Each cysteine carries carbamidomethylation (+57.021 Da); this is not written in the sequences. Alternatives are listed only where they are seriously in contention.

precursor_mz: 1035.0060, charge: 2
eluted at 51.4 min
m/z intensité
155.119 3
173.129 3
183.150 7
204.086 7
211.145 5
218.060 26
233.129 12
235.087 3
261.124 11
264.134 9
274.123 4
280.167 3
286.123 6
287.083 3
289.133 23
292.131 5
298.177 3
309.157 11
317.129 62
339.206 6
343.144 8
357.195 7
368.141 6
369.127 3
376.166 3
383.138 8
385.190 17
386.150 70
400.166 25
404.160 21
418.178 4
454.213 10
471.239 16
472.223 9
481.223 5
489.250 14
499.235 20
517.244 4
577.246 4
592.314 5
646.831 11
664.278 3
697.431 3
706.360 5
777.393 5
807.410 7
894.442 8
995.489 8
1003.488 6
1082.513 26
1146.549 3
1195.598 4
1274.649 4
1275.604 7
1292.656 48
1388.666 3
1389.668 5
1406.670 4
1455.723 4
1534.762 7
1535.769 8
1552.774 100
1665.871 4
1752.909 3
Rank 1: CGVSIPYPISTSTNCATIK
Probability: 0.99
Modifications: only the fixed ones; Error: +0.3 ppm; Cleavages seen: 13 of 18; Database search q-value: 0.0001; Neutral mass: 2067.997 Da; Order taken from the database: C1-G2, C15-K19
Annotation: 1552.774 (y14) | 386.150 (b4-H2O) | 317.129 (b3) | 1292.656 (y12) | 218.060 (b2) | 1082.513 (y10) | 289.133 (a3) | 404.160 (b4) | 499.235 (b5-H2O) | 489.250 (a5) | 233.129 (PY-CO internal) | 261.124 (PY internal) | 646.831 (y12(2+)) | 1535.769 (y14-NH3) | 995.489 (y9) | 894.442 (y8) | 183.150 (IP-CO internal) | 807.410 (y7) | 1534.762 (y14-H2O) | 706.360 (y6) | 592.314 (y5) | 211.145 (IP internal) | 517.244 (b5) | 1274.649 (y12-H2O) | 1455.723 (y13) | 1665.871 (y15) | 1195.598 (y11) | 376.166 (a4) | 298.177 (SIP internal) | 1752.909 (y16) | 280.167 (SIP-H2O internal)

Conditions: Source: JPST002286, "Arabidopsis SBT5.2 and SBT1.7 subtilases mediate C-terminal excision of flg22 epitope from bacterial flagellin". Recorded for this sample: organism: Arabidopsis thaliana; strain: Columbia; material: submerged culture medium; genotype: wild type; medium: B5 liquid medium with 1% sucrose; extract: Lys-C/trypsin digest. The protease used was trypsin. These are HCD spectra acquired on Q Exactive.